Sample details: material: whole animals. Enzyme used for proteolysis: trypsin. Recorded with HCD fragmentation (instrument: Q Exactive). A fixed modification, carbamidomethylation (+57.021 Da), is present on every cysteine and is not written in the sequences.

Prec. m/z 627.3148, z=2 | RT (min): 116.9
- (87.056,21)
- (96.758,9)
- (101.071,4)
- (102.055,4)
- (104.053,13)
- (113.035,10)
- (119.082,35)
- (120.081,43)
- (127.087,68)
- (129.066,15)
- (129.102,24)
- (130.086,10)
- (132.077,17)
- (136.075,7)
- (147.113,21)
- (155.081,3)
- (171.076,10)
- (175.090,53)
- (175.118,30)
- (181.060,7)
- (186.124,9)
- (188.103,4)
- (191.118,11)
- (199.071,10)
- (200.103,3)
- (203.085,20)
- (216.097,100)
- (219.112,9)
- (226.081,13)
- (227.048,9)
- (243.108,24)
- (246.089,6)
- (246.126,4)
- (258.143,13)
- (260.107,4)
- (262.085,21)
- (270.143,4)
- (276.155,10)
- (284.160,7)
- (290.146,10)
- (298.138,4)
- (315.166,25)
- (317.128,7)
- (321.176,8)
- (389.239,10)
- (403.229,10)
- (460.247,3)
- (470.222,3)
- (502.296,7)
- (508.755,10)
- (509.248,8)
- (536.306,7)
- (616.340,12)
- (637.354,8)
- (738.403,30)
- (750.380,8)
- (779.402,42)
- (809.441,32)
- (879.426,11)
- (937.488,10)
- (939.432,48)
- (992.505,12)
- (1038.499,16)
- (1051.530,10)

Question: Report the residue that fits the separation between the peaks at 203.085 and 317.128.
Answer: With a residue mass of 114.043, asparagine (N) matches the gap of 114.043.

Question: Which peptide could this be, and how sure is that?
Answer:
* AMNQATTFIEK (prob. 0.99)

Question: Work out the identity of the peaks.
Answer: 175.090 [a2], 120.081 [immonium F], 809.441 [y7], 738.403 [y6], 129.102 [y1-18], 87.056 [immonium N], 147.113 [y1], 203.085 [b2], 258.143 [y2-18], 104.053 [immonium M], 276.155 [y2], 1051.530 [y9], 130.086 [y1-17], 389.239 [y3], 637.354 [y5], 317.128 [b3], 536.306 [y4], 101.071 [immonium Q], 102.055 [immonium E], 460.247 [y8-18^2+]
Likely interfering peptide: TNVCYNVIDR/2 at m/z 627.30, with 175.118 [y1], 216.097 [b2], 290.146 [y2], 315.166 [b3], 403.229 [y3], 502.296 [y4], 616.340 [y5], 779.402 [y6], 939.432 [y7], 1038.499 [y8]